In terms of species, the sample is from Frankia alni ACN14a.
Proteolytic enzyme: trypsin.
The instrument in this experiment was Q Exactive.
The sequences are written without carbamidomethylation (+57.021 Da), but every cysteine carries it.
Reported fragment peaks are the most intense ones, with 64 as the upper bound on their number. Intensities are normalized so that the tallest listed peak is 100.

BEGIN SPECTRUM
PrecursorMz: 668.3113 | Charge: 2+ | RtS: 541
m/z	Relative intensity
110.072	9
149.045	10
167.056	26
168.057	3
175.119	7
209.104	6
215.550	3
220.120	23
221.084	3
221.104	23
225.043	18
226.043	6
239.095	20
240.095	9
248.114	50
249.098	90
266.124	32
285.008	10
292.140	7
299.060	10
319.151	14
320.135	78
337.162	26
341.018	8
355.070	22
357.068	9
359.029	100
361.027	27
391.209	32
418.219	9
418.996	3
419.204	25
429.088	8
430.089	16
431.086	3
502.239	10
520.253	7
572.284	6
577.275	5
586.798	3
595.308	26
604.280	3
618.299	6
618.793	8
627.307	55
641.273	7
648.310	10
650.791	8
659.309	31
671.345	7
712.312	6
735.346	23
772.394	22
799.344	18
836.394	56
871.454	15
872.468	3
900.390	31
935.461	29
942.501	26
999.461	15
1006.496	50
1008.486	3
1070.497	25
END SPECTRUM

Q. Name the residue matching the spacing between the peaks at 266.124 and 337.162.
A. With a residue mass of 71.037, alanine (A) matches the gap of 71.038.

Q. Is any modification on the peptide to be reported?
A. Reportable modification: yes; oxidation on M9 and oxidation on M10.

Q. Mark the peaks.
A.
mz,ion
110.072,H immonium
175.119,y1
248.114,b2-H2O
249.098,b2-NH3
266.124,b2
319.151,b3-H2O
320.135,b3-NH3
337.162,b3
418.219,b4-H2O
419.204,b4-NH3
520.253,b5-NH3
572.284,y11-CH4SO^2
577.275,y5-CH4SO
604.280,y11^2
641.273,y5
648.310,y6-CH4SO
659.309,p-H2O^2
712.312,y6
735.346,y7-CH4SO
799.344,y7
836.394,y8-CH4SO
900.390,y8
935.461,y9-CH4SO
999.461,y9
1006.496,y10-CH4SO
1070.497,y10

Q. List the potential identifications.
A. QHAVTSAAM(+15.99)M(+15.99)TR [0.99]

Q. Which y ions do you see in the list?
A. y1, y5, y6, y7, y8, y9, y10 and y11.

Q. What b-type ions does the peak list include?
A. b2 and b3.

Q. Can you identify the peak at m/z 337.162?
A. The peak at m/z 337.162 is the ion b3, which here means the first 3 residues (QHA), charge 1+.